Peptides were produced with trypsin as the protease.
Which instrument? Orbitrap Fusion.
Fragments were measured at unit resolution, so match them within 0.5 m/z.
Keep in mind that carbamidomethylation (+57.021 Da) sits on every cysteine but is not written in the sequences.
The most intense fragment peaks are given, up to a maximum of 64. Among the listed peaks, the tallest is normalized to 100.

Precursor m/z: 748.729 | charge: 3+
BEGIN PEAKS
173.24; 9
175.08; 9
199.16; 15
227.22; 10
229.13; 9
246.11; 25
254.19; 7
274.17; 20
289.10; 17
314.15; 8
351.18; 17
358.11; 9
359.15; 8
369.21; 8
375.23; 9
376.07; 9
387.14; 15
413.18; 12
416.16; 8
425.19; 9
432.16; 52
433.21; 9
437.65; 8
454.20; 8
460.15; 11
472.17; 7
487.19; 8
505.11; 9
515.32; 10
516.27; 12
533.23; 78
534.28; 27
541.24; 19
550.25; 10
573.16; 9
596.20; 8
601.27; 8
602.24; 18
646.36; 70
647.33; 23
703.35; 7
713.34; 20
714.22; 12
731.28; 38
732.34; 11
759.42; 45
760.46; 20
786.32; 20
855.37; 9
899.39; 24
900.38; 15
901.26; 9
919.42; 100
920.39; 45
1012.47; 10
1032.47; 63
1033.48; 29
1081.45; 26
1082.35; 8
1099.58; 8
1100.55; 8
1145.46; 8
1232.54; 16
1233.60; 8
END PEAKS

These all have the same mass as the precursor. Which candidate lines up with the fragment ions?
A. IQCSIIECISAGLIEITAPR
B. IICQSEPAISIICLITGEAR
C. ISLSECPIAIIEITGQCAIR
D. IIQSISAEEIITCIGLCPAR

B, i.e. IICQSEPAISIICLITGEAR. Matched b and y ion counts: 2 for A, 21 for B, 6 for C and 5 for D.

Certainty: almost certain, 99%
Assigned peaks: y1 at 175.08, a2 at 199.16, b2 at 227.22, y2-NH3 at 229.13, y2 at 246.11, y3-NH3 at 358.11, b3-H2O at 369.21, y3 at 375.23, b3 at 387.14, y4 at 432.16, y4 isotope at 433.21, y8++ at 460.15, a4 at 487.19, b4 at 515.32, y5 at 533.23, y5 isotope at 534.28, b10-H2O++ at 541.24, b10++ at 550.25, y10++ at 573.16, b5 at 602.24, y6 at 646.36, y6 isotope at 647.33, a6 at 703.35, b6-H2O at 713.34, b6 at 731.28, b6 isotope at 732.34, y7 at 759.42, y7 isotope at 760.46, b8 at 899.39, b8 isotope at 900.38, y8 at 919.42, y8 isotope at 920.39, b9 at 1012.47, y9 at 1032.47, y9 isotope at 1033.48, b10-H2O at 1081.45, b10-H2O isotope at 1082.35, b10 at 1099.58, y10 at 1145.46, y11 at 1232.54, y11 isotope at 1233.60